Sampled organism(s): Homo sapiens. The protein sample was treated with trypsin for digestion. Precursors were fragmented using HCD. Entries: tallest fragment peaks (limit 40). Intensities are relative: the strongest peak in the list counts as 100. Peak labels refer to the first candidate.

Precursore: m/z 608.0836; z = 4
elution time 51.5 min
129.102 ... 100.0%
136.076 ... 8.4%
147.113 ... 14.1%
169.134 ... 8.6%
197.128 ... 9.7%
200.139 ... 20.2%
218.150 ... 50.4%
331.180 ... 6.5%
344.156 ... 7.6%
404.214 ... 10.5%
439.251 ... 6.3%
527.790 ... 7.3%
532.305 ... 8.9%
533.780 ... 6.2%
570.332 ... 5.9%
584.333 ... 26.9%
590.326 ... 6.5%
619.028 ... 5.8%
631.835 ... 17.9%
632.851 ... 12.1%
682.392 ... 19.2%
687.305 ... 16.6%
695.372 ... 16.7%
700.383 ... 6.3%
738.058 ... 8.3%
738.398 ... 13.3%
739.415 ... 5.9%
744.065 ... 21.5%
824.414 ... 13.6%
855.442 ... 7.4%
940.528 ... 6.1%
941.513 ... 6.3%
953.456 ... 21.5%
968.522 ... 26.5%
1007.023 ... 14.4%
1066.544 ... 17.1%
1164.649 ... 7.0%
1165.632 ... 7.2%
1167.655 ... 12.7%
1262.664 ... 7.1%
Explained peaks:
147.113,y1
218.150,y2
404.214,y4
532.305,y5
695.372,y6
824.414,y7
953.456,y8
1066.544,y9
533.780,y9++
1262.664,y11
631.835,y11++
619.028,y16+++
700.383,y18+++
744.065,y19+++
590.326,y20++++
200.139,b2
331.180,b3
527.790,b9++
1167.655,b10
584.333,b10++
632.851,b11++
682.392,b12++
738.058,b19+++
129.102,y1-H2O
169.134,PV-CO internal
197.128,PV internal
136.076,Imm-Y
738.398,b19+++ isotope
Match: AKMDELRPLIPVLEEYKADAK
Estimated probability: 0.99
Elemental formula: C109H181N27O33S
Calculated mass: 2428.3036 Da
Precursor mass error: +0.7 ppm
Intensity explained: 80%
Backbone bonds with an ion: 15 of 20
Order not shown by the fragments: D4-E5, L6-L9, A18-D19